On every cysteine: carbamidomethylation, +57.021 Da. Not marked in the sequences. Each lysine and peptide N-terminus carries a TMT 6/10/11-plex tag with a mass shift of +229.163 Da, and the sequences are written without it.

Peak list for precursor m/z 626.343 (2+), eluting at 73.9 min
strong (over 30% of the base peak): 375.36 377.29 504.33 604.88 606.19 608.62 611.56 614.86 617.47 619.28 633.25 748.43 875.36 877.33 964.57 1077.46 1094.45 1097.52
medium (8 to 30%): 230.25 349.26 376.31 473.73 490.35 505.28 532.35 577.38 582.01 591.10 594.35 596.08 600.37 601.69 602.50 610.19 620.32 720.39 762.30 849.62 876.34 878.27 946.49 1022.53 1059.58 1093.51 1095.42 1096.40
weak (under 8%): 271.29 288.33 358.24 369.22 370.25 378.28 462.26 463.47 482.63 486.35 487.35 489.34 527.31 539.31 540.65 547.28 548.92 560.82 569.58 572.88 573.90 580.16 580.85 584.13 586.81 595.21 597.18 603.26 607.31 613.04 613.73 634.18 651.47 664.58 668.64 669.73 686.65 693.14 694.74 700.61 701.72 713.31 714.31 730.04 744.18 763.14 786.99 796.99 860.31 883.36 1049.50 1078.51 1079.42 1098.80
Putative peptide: FIEEESLR [99%]
Monoisotopic mass: 1250.6710 Da; Matched intensity: 55%; Bond coverage: 7 of 7; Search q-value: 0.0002; Protein match: FERRY endosomal RAB5 effector complex subunit 3 (Ferry3, Q91YN0); Protein positions: 68-75; Neutral mass: 1250.671 Da; Order taken from the database: none
Fragment ions: 288.33 = y2 +LR, 375.36 = y3 +S, 504.33 = y4 +E, 633.25 = y5 +E, 762.30 = y6 +E, 875.36 = y7 +I, 377.29 = b1 +F, 490.35 = b2 +I, 619.28 = b3 +E, 748.43 = b4 +E, 877.33 = b5 +E, 964.57 = b6 +S, 1077.46 = b7 +L, 271.29 = y2-NH3, 358.24 = y3-NH3, 486.35 = y4-H2O, 946.49 = b6-H2O, 1059.58 = b7-H2O, 349.26 = a1, 462.26 = a2, 720.39 = a4, 617.47 = parent-H2O²⁺, 376.31 = y3 M+1, 378.28 = b1 M+1, 505.28 = y4 M+1, 620.32 = b3 M+1, 634.18 = y5 M+1, 763.14 = y6 M+1, 876.34 = y7 M+1, 878.27 = b5 M+1, 1078.51 = b7 M+1

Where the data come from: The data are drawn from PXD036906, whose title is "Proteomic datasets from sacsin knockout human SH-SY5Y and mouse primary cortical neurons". The sample analysed here came from Mus musculus. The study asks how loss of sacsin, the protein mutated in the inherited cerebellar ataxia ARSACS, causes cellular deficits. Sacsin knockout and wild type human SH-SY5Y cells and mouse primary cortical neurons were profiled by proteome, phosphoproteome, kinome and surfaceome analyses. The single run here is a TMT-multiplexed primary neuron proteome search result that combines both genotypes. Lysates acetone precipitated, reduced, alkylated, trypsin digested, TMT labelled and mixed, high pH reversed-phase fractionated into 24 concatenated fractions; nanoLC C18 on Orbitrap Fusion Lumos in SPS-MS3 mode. Peptides were produced with trypsin as the protease. Ions fragmented via CID. Fragment masses are of low resolution, good to about 0.5 m/z.